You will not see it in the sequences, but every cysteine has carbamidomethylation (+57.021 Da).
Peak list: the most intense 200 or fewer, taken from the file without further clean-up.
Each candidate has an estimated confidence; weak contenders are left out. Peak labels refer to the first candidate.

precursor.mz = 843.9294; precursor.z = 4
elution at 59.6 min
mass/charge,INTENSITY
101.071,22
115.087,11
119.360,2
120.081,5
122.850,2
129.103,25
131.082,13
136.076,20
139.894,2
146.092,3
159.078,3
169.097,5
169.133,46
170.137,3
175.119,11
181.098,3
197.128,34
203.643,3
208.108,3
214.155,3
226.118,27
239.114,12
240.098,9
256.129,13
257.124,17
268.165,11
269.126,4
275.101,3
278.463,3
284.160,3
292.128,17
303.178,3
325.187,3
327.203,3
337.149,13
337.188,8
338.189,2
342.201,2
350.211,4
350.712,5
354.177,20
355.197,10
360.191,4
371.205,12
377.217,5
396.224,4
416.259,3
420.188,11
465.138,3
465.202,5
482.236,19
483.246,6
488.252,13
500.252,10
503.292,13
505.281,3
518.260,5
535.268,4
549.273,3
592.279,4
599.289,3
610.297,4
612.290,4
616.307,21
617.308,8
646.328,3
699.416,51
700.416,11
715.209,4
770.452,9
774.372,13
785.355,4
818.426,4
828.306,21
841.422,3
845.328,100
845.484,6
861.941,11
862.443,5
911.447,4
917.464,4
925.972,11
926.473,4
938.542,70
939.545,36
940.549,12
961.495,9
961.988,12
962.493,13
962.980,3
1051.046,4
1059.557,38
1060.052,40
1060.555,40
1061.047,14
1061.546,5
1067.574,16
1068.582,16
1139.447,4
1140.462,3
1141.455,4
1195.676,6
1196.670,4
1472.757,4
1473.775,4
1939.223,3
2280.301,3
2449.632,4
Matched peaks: 175.119 y(1) +R, 303.178 y(2) +Q, 416.259 y(3) +I, 503.292 y(4) +S, 699.416 y(6) +PV, 350.211 y(6)++, 770.452 y(7) +A, 938.542 y(9) +PA, 1067.574 y(10) +E, 1195.676 y(11) +K, 818.426 y(15)++, 861.941 y(16)++ +S, 925.972 y(17)++ +Q, 961.495 y(18)++ +A, 1059.557 y(20)++ +PV, 159.078 b(2) +SA, 256.129 b(3) +P, 355.197 b(4) +V, 518.260 b(5) +Y, 646.328 b(6) +Q, 774.372 b(7) +Q, 377.217 y(7)-NH3++, 917.464 y(17)-NH3++, 1051.046 y(20)-NH3++, 337.188 b(4)-H2O, 500.252 b(5)-H2O, 131.082 a(2), 327.203 a(4), 169.097 internal AP, 169.133 internal PV-CO, 197.128 internal PV, 226.118 internal QP, 257.124 internal QQ, 268.165 internal APV, 284.160 internal PVS, 292.128 internal YQ, 325.187 internal QPV, 354.177 internal QQP, 360.191 internal PVY, 396.224 internal QPVA, 420.188 internal YQQ, 482.236 internal QQPQ, 488.252 internal PVYQ, 616.307 internal PVYQQ, 101.071 Q immonium, 136.076 Y immonium, 170.137 internal PV-CO 13C, 338.189 b(4)-H2O 13C, 617.308 internal PVYQQ 13C, 700.416 y(6) 13C, 862.443 y(16)++ 13C, 926.473 y(17)++ 13C, 939.545 y(9) 13C, 940.549 y(9) 13C2, 961.988 y(18)++ 13C, 962.493 y(18)++ 13C2, 1060.052 y(20)++ 13C, 1060.555 y(20)++ 13C2, 1061.047 y(20)++ 13C3, 1068.582 y(10) 13C, 1196.670 y(11) 13C
Sequence: SAPVYQQPQQQPVAQSYGGYKEPAAPVSIQR
How sure: 0.99
Formula: C150H230N42O47 | Matched intensity: 72% | Cleavages seen: 20 of 30 | Precursor neutral mass: 3371.688 Da | Order not shown by the fragments: S1-A2, P8-Q11, P12-V13, Y17-Y20, P23-A24, P26-V27

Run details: The biological material was derived from Homo sapiens. Conditions of this sample: material: primary macrophages; treatment: influenza A virus infection (H3N2 Udorn); time: 6 h; extract: phosphopeptide enrichment (iron affinity); method: Q Exactive positive DDA top10 HCD, 110 min gradient. Fragmentation type: HCD.